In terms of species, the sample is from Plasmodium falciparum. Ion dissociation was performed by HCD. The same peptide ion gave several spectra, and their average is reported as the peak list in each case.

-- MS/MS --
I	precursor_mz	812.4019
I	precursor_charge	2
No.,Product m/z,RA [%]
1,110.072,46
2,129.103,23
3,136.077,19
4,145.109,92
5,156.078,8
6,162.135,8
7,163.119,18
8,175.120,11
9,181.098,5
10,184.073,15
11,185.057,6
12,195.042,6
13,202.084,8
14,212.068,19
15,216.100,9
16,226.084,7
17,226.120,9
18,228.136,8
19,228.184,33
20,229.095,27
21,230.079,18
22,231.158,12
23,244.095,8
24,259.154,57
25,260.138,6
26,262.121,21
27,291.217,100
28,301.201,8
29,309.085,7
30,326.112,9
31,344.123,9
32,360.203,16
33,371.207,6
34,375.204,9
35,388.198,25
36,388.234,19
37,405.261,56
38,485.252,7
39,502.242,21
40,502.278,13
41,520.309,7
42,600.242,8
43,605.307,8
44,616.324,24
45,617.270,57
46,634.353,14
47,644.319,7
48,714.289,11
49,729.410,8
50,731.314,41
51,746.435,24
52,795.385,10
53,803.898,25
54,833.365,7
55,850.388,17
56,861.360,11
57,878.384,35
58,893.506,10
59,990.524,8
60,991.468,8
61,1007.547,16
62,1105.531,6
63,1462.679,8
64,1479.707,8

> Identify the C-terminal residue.
Lysine, written K.

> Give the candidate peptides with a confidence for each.
(+144.10)-NENDNFINNNK(+144.10)
Probability: 0.99

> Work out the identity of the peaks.
y1 at 291.22 | whole tag at 145.11 | b4 at 617.27 | b1 at 259.15 | y2 at 405.26 | b5 at 731.31 | b6 at 878.38 | int(NN) at 229.10 | p-17^2 at 803.90 | b2 at 388.20 | y5 at 746.44 | y4-17 at 616.32 | int(NF) at 262.12 | b3 at 502.24 | y2-17 at 388.23 | int(ND) at 230.08 | a6 at 850.39 | y7 at 1007.55 | a2 at 360.20 | y3-17 at 502.28 | a1 at 231.16 | b5-17 at 714.29 | b6-17 at 861.36 | y6 at 893.51 | int(NDN) at 344.12 | int(NFI) at 375.20 | int(EN-28) at 216.10 | y5-17 at 729.41 | y7-17 at 990.52 | b4-17 at 600.24 | int(IN) at 228.14 | int(EN) at 244.10 | b7 at 991.47 | int(ND-28) at 202.08 | int(EN-18) at 226.08

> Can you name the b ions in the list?
b1, b2, b3, b4, b5, b6 and b7.